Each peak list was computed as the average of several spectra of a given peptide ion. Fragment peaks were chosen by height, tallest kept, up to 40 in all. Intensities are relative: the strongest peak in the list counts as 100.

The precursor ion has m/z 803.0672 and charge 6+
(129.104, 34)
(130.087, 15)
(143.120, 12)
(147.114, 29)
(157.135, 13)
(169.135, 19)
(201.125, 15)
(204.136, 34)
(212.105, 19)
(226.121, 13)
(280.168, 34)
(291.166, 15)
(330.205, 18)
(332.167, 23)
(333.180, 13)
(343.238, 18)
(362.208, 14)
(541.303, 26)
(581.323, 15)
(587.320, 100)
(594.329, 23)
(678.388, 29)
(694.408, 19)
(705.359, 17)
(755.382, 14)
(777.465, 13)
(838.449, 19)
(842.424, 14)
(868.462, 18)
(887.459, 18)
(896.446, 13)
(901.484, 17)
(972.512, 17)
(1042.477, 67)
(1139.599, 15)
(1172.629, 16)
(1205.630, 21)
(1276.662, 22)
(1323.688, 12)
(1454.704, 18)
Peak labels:
ion	m/z
y1-H2O	129.104
y1-NH3	130.087
y1	147.114
y6	678.388
y7	777.465
y11	1205.630
y12	1276.662
Matches:
1) GN[Deamidated]DDIDIALAETRAAIAYGADEVDVVFPYRALMAGNEQVGFDLVK [60%]

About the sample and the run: The sample derives from Escherichia coli. Spectra were acquired by HCD fragmentation.